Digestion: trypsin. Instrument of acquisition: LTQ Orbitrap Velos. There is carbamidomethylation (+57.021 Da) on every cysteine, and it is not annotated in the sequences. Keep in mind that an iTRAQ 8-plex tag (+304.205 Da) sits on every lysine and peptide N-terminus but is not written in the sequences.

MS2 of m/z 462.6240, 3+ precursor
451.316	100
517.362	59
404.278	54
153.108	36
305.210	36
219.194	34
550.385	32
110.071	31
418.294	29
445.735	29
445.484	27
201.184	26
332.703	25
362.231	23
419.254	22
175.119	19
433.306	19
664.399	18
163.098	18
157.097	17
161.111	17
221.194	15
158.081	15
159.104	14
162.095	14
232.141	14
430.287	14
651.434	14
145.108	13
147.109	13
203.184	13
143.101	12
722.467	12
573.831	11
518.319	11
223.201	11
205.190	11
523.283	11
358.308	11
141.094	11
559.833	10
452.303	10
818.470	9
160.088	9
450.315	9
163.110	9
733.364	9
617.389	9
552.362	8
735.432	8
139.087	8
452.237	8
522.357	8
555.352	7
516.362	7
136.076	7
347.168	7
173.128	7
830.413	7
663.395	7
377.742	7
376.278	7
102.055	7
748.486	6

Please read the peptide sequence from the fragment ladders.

Precursor m/z = 462.6240, charge = 3+, neutral mass = 1384.850 Da.

y ladder (C-terminus first), start = water + proton (19.018):
y1 451.316: +432.298 = K(+304.21)
y2 550.385: +99.069 = V
y3 651.434: +101.049 = T
y4 722.467: +71.033 = A
MH+ minus the last y ion: 663.39 = a stretch of undetermined residues

Take a proton (1.007) as the start and read the b series from the N-terminus:
b1 404.278: +403.271 = V with the terminal +304.21
b2 517.362: +113.084 = L/I
b3 664.399: +147.037 = M(+15.99)
b4 735.432: +71.033 = A
Remainder from the last b ion to MH+ minus water: 632.41 = a stretch of undetermined residues

The matching peptide is VLM[+15.9949]ATVK; 1384.857 Da is its calculated mass. The masses do not tell L from I, so that choice is not read from the ladders.

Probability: 0.99
Fragment ions: 451.316: y1, 550.385: y2, 651.434: y3, 722.467: y4, 404.278: b1, 517.362: b2, 664.399: b3, 735.432: b4, 433.306: y1-H2O, 818.470: b5-H2O, 376.278: a1, 305.210: tag ion